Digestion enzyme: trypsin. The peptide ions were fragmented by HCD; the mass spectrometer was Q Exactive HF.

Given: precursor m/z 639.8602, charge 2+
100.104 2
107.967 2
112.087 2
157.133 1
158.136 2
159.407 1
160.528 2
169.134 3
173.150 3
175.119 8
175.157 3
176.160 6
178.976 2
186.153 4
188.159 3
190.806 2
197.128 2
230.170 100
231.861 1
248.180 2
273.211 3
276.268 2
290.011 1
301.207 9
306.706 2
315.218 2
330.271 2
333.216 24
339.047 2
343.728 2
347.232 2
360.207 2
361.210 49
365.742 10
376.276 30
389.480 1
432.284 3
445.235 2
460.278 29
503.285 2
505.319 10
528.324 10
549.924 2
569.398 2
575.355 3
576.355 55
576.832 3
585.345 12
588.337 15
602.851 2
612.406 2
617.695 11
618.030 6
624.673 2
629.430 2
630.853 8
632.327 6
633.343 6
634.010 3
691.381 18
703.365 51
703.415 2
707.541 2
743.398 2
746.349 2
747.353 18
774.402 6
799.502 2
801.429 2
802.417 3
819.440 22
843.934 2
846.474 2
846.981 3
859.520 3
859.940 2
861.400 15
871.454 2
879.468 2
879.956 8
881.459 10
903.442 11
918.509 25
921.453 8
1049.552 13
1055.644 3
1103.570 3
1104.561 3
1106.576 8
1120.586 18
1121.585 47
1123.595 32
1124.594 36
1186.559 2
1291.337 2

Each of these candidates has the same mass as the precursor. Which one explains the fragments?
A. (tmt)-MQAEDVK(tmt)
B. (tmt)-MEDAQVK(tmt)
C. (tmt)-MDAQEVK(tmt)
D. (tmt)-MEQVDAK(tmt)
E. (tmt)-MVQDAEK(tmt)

E - (tmt)-MVQDAEK(tmt).

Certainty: 98%
Explained peaks: 376.276: y1, 505.319: y2, 576.355: y3, 691.381: y4, 819.440: y5, 918.509: y6, 361.210: b1, 460.278: b2, 588.337: b3, 703.365: b4, 774.402: b5, 903.442: b6, 801.429: y5-H2O, 802.417: y5-NH3, 333.216: a1, 432.284: a2, 630.853: prec-H2O++, 230.170: cleaved tag